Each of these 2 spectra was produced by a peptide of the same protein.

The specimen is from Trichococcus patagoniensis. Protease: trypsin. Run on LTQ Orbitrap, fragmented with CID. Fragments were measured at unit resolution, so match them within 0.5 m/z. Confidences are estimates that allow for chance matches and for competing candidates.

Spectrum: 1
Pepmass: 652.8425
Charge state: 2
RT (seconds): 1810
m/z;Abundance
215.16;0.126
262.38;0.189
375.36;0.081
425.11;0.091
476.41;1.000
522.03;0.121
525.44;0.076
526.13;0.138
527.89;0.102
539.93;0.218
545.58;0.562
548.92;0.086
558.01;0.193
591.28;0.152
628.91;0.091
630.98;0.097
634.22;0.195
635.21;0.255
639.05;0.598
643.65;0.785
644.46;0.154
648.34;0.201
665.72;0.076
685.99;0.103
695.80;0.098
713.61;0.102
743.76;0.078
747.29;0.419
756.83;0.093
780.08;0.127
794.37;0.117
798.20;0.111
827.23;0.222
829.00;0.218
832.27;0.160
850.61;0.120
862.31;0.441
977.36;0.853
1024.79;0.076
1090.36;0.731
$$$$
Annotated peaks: y4+ (476.41) | y9+ (977.36) | precursor-H2O++ (643.65) | y10+ (1090.36) | y10++ (545.58) | y8+ (862.31) | y7+ (747.29) | y6+ (648.34) | b5+ (558.01) | y5+ (591.28) | b2+ (215.16) | b4-H2O+ (425.11) | y3+ (375.36)
Leading candidate: LTIDDVGDTISR
Match probability: 99%

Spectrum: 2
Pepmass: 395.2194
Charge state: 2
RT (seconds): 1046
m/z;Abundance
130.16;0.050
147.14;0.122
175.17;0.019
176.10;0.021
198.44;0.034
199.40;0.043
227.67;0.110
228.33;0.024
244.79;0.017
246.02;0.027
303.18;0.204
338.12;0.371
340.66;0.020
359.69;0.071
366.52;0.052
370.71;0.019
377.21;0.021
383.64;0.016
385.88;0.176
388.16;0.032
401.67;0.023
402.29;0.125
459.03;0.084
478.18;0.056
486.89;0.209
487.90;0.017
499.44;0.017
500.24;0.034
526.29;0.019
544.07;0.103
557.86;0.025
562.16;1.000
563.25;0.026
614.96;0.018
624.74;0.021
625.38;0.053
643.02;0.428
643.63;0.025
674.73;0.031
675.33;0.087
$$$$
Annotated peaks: y5+ (562.16) | b7+ (643.02) | y6++ (338.12) | y3+ (303.18) | precursor-H2O++ (385.88) | y4+ (402.29) | y1+ (147.14) | b6+ (544.07) | y6+ (675.33) | b4+ (388.16) | y2+ (246.02) | y5+ isotope (563.25)
Leading candidate: GGIC[Carbamidomethyl]VGVK
Match probability: 99%

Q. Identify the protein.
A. ATP-dependent 6-phosphofructokinase (pfkA, A0A2T5ILH8).

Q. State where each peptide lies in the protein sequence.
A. LTIDDVGDTISR (52-63), GGICVGVK (280-287).

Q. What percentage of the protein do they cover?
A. The sequence coverage is 20 of 320 residues, equal to 6%.